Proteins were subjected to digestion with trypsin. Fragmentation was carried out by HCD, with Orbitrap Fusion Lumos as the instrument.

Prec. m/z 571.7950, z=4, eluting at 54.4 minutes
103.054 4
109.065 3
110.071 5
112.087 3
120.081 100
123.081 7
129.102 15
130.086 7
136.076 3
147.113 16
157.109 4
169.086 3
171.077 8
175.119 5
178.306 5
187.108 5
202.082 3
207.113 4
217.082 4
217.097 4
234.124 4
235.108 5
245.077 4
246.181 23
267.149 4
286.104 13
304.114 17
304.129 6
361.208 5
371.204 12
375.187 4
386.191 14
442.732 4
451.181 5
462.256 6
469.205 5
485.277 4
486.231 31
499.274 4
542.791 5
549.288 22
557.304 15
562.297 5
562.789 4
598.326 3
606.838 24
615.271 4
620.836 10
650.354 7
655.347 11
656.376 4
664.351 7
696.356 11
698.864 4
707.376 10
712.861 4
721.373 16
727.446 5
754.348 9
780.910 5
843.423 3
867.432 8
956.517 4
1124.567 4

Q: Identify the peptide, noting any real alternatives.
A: RVDDERIISGVSNFFSTDVK
Confidence: 0.99
Lower-ranked matches: n/a

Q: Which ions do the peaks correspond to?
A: b2-17^2+ = 120.081, b4 = 486.231, y2 = 246.181, y5 = 549.288, internal STD = 304.114, b13^2+ = 721.373, y1 = 147.113, y1-18 = 129.102, y15^3+ = 557.304, b6^2+ = 386.191, internal STD-18 = 286.104, b3 = 371.204, y6 = 696.356, b12-18^2+ = 655.347, b11^2+ = 620.836, b6-17 = 754.348, b7-17 = 867.432, y1-17 = 130.086, b12^2+ = 664.351, y4 = 462.256, b4-17^2+ = 235.108, internal FSTD = 451.181, b4-17 = 469.205, y3 = 361.208, b9^2+ = 542.791, b10-18^2+ = 562.297, internal VS = 187.108, internal DE = 245.077, b7^2+ = 442.732, internal TD = 217.082, b10-17 = 1124.567, b10-17^2+ = 562.789, b5 = 615.271, b13-17^2+ = 712.861, b8^2+ = 499.274, imm. R-17 = 112.087, internal SN = 202.082, y7 = 843.423

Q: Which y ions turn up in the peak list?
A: y1, y2, y3, y4, y5, y6, y7 and y15.

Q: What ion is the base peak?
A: The peak at m/z 120.081 is assigned to b2-17^2+, which represents the first 2 residues (RV), charge 2+ after loss of ammonia.

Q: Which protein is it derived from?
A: Hemocyanin subunit 1 (A0A0U1ZVT9), residues 650 to 669.

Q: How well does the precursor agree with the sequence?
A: Error +0.6 ppm vs. calculated m/z 571.7947.